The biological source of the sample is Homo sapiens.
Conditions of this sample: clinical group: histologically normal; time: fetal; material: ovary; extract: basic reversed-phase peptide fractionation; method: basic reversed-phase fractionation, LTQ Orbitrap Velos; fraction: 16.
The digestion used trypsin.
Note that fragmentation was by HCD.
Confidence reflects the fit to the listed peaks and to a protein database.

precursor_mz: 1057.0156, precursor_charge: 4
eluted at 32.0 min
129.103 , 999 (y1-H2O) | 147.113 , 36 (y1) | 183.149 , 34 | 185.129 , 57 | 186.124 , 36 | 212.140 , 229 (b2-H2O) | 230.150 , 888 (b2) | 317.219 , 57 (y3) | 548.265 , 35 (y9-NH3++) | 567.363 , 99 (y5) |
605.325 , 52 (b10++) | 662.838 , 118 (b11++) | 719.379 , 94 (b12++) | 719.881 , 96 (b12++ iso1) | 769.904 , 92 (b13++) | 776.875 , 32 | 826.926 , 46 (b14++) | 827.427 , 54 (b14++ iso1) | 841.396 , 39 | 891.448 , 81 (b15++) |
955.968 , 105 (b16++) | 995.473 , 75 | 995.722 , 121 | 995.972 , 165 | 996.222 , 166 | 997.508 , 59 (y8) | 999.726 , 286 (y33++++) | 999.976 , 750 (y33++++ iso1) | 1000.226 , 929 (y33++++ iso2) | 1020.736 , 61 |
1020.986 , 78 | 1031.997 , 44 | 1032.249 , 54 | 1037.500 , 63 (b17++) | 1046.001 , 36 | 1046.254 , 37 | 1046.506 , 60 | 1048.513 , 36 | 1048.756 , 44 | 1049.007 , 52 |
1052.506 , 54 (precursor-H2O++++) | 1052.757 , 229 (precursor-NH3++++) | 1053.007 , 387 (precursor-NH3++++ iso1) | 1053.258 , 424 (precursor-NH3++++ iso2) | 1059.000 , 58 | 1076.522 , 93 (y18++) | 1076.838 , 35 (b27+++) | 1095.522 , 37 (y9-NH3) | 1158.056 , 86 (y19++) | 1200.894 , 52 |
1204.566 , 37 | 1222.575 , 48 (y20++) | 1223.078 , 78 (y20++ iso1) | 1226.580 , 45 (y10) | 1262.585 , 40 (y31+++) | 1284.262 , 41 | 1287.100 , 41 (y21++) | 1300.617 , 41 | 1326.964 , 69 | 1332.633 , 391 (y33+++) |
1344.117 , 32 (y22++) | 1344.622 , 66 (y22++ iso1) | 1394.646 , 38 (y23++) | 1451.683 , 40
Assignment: TKPIWTRNPDDITNEEYGEFYKSLTNDWEDHLAVK (90%)
Modifications: none
Formula: C190H278N48O62
Matched intensity: 82%
Bonds covered: 15 of 34
Taxon: Homo sapiens
Precursor neutral mass: 4224.033 Da
Order not shown by the fragments: T1-K2, P3-I4, W5-D10, G18-T25, N26-D27, W28-D30, H31-L32, A33-V34